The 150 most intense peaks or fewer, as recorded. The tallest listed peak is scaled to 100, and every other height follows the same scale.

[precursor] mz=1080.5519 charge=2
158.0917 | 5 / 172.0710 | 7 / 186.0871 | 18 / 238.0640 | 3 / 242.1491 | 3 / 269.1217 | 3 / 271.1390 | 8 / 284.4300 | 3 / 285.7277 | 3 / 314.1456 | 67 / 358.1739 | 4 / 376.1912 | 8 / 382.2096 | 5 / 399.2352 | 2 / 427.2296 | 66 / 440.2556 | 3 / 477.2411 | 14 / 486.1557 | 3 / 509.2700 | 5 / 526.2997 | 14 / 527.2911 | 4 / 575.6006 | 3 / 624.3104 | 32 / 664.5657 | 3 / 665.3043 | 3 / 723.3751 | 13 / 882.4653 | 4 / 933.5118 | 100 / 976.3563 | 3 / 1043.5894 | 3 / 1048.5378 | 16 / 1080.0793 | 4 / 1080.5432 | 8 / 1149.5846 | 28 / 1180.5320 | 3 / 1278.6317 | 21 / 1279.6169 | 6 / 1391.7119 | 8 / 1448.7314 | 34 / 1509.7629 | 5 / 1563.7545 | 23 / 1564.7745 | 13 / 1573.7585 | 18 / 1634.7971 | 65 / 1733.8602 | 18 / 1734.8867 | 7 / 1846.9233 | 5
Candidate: (cam)-GAQLVADGLETDPIVFTSNR
How sure: moderate
Could also be: nothing close
Matched peaks:
mz,ion
158.0917,a2
186.0871,b2
242.1491,int. QL
314.1456,b3
376.1912,y3
399.2352,a4
427.2296,b4
477.2411,y4
509.2700,b5-NH3
526.2997,b5
624.3104,y5
723.3751,y6
882.4653,b9
933.5118,y8
1048.5378,y9
1080.5432,prec^2
1149.5846,y10
1278.6317,y11
1391.7119,y12
1448.7314,y13
1563.7545,y14
1634.7971,y15
1733.8602,y16
1846.9233,y17

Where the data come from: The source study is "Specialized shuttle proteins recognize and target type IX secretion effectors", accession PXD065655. Source species: Flavobacterium johnsoniae. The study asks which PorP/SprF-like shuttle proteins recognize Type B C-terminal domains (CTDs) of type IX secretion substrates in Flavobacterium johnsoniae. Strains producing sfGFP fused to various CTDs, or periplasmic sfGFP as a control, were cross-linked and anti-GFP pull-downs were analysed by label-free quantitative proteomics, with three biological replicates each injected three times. Sample details: strain: CJ1827 (streptomycin-resistant derivative of ATCC 17061); material: cell lysate; medium: Casitone Yeast Extract (CYE); extract: anti-GFP co-immunoprecipitation after DSSO cross-linking. The sample was digested using trypsin. Acquired on Q Exactive Plus. The software merged each recognised isotope cluster into one peak at charge 1.